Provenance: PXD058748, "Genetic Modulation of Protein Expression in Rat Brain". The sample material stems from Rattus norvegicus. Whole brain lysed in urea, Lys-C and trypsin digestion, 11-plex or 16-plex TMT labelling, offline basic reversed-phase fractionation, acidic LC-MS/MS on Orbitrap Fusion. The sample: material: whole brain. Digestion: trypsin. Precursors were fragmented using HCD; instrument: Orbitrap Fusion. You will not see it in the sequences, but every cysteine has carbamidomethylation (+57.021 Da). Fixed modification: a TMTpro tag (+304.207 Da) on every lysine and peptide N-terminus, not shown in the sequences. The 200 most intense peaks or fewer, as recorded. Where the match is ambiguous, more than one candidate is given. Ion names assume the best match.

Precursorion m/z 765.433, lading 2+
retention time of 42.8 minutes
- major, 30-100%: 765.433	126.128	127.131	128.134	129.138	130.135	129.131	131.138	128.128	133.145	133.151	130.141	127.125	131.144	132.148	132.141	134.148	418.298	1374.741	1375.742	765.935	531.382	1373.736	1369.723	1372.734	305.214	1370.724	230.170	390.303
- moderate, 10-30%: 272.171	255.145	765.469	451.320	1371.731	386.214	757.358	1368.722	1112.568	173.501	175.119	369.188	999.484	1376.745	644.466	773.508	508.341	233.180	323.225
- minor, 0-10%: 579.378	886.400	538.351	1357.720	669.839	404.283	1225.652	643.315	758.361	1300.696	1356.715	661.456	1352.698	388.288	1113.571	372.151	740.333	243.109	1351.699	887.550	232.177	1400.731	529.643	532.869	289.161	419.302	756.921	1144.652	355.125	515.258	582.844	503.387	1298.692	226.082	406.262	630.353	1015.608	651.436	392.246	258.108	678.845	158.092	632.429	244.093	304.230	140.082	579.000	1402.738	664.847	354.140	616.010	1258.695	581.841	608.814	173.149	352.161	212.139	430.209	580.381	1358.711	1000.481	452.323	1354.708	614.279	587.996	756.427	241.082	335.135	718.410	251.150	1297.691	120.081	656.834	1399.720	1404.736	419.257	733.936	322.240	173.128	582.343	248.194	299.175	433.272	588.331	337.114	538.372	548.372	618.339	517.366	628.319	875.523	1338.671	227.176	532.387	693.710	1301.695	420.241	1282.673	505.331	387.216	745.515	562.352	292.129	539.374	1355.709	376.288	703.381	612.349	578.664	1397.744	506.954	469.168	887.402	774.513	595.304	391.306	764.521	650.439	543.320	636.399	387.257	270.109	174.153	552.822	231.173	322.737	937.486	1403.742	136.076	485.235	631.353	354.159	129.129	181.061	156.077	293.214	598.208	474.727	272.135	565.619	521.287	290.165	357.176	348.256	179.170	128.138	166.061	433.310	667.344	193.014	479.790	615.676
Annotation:
- 175.119: y1 +R
- 272.171: y2 +P
- 386.214: y3 +N
- 515.258: y4 +E
- 643.315: y5 +Q
- 757.358: y6 +N
- 886.400: y7 +E
- 999.484: y8 +I
- 1112.568: y9 +I
- 418.298: b1 +L
- 531.382: b2 +I
- 644.466: b3 +I
- 773.508: b4 +E
- 887.550: b5 +N
- 1015.608: b6 +Q
- 1144.652: b7 +E
- 1258.695: b8 +N
- 158.092: y1-NH3
- 255.145: y2-NH3
- 369.188: y3-NH3
- 740.333: y6-NH3
- 390.303: a1
- 503.387: a2
- 745.515: a4
- 756.427: precursor-H2O^2
- 756.921: precursor-NH3^2
- 765.433: precursor^2
- 354.140: internal-ENQ-H2O
- 357.176: internal-IEN
- 372.151: internal-ENQ
- 485.235: internal-IENQ
- 305.214: whole tag
- 126.128: reporter
- 127.125: reporter
- 127.131: reporter
- 128.128: reporter
- 128.134: reporter
- 128.138: reporter
- 129.129: reporter
- 129.131: reporter
- 129.138: reporter
- 130.135: reporter
- 130.141: reporter
- 131.138: reporter
- 131.144: reporter
- 132.141: reporter
- 132.148: reporter
- 133.145: reporter
- 133.151: reporter
- 134.148: reporter
- 387.216: y3 isotope
- 391.306: a1 isotope
- 419.302: b1 isotope
- 532.387: b2 isotope
- 758.361: y6 isotope
- 765.935: precursor^2 isotope
- 774.513: b4 isotope
- 887.402: y7 isotope
- 1000.481: y8 isotope
- 1113.571: y9 isotope
Best hit: LIIENQENPR
Conf.: very high, 99%
Modifications: only the fixed ones | Molecular formula: C60[13C]7H113N17[15N]2O21 | Theoretical neutral mass: 1528.8534 Da | Backbone bonds with an ion: 9 of 9 | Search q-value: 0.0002 | Protein match: LYR motif containing 4 (Lyrm4, D3ZYM7) | Position in protein: 81-90 | Measured neutral mass: 1528.851 Da